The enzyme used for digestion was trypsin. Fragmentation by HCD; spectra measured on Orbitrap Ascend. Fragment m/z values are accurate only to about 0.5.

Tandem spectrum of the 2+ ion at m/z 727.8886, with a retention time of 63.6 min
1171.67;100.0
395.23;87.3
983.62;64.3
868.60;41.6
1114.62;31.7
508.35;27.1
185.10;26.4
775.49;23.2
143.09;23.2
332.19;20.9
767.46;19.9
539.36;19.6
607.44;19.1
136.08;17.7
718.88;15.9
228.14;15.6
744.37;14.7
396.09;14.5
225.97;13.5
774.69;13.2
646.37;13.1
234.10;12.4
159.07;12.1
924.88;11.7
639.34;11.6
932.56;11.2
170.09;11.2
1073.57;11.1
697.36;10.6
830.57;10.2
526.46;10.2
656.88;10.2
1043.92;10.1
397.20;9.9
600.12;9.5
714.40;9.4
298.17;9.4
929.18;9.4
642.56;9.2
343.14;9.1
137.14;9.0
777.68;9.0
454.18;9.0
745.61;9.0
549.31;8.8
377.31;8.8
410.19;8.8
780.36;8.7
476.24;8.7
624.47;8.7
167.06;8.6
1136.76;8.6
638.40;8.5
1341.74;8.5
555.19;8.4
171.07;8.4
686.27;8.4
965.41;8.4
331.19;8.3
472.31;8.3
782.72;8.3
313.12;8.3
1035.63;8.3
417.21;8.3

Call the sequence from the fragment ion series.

The neutral mass calculated from the precursor m/z 727.8886 and charge 2+ is 1453.763 Da.

The y ladder begins at 19.018 (water plus a proton) and is read from the C-terminus:
y? 185.10: +166.08 = an open gap
y? 298.17: +113.07 = L/I
y? 395.23: +97.06 = P
y? 508.35: +113.12 = L/I
y? 607.44: +99.09 = V
y? 767.46: +160.02 = C(+57.02)
y? 868.60: +101.14 = T
y? 983.62: +115.02 = D
y? 1114.62: +131.00 = M
y? 1171.67: +57.05 = G
y? 1341.74: +170.07 = perhaps A + V, or G + L/I (order unknown)
How far from the last y ion to MH+? 113.03 = L/I

Putting the steps together: L{170.07}GMDTC(+57.02)VLPL{166.08}. This is not a full sequence. Any L could be I.

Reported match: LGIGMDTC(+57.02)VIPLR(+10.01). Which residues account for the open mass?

- GI: calculated 170.106, observed 170.07
- R(+10.01): calculated 166.109, observed 166.08
Total: 1453.766 Da calculated, 1453.763 Da from the precursor.

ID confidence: 0.99
Peak assignments: a2+ at 143.09 | y1-H2O+ at 167.06 | y1+ at 185.10 | y2+ at 298.17 | a4+ at 313.12 | y3-H2O+ at 377.31 | y3+ at 395.23 | y3+ iso1 at 396.09 | b5-H2O+ at 454.18 | b5+ at 472.31 | y4+ at 508.35 | y5+ at 607.44 | precursor-H2O++ at 718.88 | y6+ at 767.46 | y7+ at 868.60 | y8+ at 983.62 | y9+ at 1114.62 | y10+ at 1171.67 | y12+ at 1341.74